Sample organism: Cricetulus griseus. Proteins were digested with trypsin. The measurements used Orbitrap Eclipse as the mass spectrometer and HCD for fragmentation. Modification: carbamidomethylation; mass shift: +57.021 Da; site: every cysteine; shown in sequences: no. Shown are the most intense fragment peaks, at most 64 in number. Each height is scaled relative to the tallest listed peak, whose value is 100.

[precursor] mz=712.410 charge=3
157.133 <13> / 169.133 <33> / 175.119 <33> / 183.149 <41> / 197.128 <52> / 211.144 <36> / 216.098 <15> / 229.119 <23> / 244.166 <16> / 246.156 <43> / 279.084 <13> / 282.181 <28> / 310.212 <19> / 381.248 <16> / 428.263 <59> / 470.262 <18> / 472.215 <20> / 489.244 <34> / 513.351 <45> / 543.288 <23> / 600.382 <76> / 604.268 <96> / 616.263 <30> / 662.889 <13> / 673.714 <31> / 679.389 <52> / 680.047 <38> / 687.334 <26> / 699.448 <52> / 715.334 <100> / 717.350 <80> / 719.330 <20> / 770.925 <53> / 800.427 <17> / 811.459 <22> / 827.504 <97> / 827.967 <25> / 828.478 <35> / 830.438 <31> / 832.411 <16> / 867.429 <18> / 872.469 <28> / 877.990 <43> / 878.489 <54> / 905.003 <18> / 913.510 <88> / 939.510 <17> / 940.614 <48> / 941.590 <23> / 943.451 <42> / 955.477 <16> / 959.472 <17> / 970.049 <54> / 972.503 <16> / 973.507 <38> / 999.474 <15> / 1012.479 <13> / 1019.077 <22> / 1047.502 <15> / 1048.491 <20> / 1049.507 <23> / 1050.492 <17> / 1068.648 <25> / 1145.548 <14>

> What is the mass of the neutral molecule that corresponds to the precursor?
Neutral mass = 3 × (m/z − 1.00728) = 2134.208 Da.

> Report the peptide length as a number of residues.
Residues: 19.

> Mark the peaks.
175.119 y1 +R, 513.351 y4 +PLK, 600.382 y5 +S, 699.448 y6 +V, 827.504 y7 +Q, 1068.648 y9 +QL, 662.889 y11(2+) +QQ, 770.925 y13(2+) +TD, 877.990 y15(2+) +TI, 913.510 y16(2+) +A, 970.049 y17(2+) +L, 679.389 y18(3+) +P, 197.128 b2 +VP, 310.212 b3 +L, 381.248 b4 +A, 811.459 b8, 939.510 b9 +Q, 905.003 y16-NH3(2+), 169.133 a2, 282.181 PLA internal, 878.489 y15(2+) 13C

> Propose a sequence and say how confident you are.
  VPLATITDQQQLQVSPLKR (prob. 0.99)